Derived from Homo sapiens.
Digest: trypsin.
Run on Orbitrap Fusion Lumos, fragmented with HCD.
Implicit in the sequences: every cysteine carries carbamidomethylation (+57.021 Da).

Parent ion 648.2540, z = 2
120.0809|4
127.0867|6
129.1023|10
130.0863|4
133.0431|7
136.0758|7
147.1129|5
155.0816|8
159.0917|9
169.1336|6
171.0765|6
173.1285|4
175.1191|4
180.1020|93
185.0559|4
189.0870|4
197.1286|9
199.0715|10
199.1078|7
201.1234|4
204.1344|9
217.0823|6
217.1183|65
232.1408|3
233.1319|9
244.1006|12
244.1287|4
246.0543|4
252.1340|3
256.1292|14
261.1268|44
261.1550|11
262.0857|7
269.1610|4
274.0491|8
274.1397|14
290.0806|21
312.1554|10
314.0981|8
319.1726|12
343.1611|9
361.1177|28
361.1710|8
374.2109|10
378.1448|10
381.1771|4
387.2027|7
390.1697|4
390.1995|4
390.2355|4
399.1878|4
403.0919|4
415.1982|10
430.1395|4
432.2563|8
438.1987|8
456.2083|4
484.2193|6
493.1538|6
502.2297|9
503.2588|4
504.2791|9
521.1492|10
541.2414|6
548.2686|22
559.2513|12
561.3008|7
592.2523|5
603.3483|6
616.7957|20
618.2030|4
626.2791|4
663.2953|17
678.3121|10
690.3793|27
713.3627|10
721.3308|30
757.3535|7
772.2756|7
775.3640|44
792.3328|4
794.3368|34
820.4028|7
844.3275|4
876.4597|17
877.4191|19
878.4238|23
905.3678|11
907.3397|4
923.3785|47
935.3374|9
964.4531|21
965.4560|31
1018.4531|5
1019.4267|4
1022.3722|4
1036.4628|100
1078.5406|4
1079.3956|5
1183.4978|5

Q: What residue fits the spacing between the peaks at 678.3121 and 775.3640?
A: The peaks are 97.0519 apart, matching proline (P) with residue mass 97.0528.

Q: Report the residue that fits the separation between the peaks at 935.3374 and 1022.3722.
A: The spacing of 87.0348 matches serine (S), whose residue mass is 87.0320.

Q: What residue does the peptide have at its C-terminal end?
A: It is threonine (T).

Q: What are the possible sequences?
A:
* CEACPPGYSGPT 99%

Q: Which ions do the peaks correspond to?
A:
a1 133.0431
imm. Y 136.0758
y2-H2O 199.1078
y2 217.1183
internal-PPG 252.1340
y3-H2O 256.1292
a2 262.0857
y3 274.1397
b2 290.0806
y4-H2O 343.1611
b3 361.1177
y4 361.1710
internal-PPGY 415.1982
a4 493.1538
internal-PPGYS 502.2297
b4 521.1492
internal-PPGYSG 559.2513
b5 618.2030
y7 678.3121
y8-H2O 757.3535
b7 772.2756
y8 775.3640
a8 907.3397
b8 935.3374
b9 1022.3722
b10 1079.3956

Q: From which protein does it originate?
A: Cartilage oligomeric matrix protein (COMP, P49747), residues 151 to 162.

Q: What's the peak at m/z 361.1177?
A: The ion at m/z 361.1177 is b3, corresponding to the first 3 residues (CEA), charge 1+.

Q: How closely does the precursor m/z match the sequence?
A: The calculated value is m/z 648.2552, and the resulting error is -1.8 ppm.

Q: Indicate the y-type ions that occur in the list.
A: y2, y3, y4, y7 and y8.